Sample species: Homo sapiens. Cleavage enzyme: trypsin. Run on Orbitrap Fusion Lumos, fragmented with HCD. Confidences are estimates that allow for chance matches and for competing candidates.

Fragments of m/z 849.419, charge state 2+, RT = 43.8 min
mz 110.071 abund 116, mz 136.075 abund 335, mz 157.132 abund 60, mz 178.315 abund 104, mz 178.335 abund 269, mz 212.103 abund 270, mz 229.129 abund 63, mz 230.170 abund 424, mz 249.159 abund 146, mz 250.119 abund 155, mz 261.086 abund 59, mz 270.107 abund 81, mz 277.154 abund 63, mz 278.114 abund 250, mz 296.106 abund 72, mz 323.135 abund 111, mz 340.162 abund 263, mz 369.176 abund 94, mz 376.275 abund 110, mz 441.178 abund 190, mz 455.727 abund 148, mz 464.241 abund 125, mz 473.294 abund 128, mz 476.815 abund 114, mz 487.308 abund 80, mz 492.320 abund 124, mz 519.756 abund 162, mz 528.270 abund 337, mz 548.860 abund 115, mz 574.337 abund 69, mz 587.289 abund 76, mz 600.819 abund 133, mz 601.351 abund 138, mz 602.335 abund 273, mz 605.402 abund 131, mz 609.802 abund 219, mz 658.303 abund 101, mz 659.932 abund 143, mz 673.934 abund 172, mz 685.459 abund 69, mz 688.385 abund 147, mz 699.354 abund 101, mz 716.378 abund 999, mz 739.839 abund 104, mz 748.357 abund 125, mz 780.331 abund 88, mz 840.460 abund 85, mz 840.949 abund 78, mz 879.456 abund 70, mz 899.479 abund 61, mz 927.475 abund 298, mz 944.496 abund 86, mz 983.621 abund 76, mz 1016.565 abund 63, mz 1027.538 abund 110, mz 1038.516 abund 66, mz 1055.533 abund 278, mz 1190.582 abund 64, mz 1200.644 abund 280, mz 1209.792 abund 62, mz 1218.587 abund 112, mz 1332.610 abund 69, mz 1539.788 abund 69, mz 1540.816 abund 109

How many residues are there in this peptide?
12 residues.

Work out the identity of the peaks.
b2: 473.294
b3: 602.335
b4: 716.378
b6: 927.475
b6++: 464.241
b7: 1055.533
b7++: 528.270
b8: 1218.587
b8++: 609.802
b10++: 748.357
b4-NH3: 699.354
b6-NH3++: 455.727
b7-NH3: 1038.516
b7-NH3++: 519.756
b10-NH3++: 739.839
a3: 574.337
a4: 688.385
a6: 899.479
a7: 1027.538
internal NP: 212.103
internal YI-CO: 249.159
internal YN-CO: 250.119
internal YI: 277.154
internal YN: 278.114
internal PNQ: 340.162
internal YNY: 441.178
internal K[TMT6plex]E: 487.308
internal K[TMT6plex]EN: 601.351
internal PNQYNY: 780.331
immonium Y: 136.075
intact tag: 230.170

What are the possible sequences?
DK[TMT6plex]ENPNQYNYIA - 99%